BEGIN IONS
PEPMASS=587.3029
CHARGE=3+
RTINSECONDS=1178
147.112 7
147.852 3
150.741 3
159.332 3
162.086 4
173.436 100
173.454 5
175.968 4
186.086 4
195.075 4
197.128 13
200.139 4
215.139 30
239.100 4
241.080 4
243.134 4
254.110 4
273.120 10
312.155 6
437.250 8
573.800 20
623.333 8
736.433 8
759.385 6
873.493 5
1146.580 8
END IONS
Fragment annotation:
  147.112 y1 +K
  736.433 y7
  873.493 y8 +H
  437.250 y8²⁺
  1146.580 y11 +SGE
  573.800 y11²⁺
  623.333 y12²⁺ +V
  759.385 y15²⁺ +SGQ
  243.134 b2 +EL
  312.155 b3-H2O
  215.139 a2
  273.120 int SGQ
Proposed peptide: ELSGQVSGEHGIGYAKK (strong)
Elemental formula: C76H122N22O26; Calculated mass: 1758.8901 Da; Bond coverage: 6 of 16; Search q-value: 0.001; Source protein: FAD-linked oxidase (CD630_11730, Q18B31); Taxon: Clostridioides difficile; Precursor neutral mass: 1758.887 Da

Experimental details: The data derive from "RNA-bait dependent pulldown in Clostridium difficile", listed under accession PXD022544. Species of origin: Clostridioides difficile 630. Recorded for this sample: strain: 630; material: cell lysate; extract: RNA-bait pull-down eluate (streptavidin beads). The peptides result from digestion with trypsin. For these measurements the instrument was Orbitrap Fusion and fragmentation was done by HCD.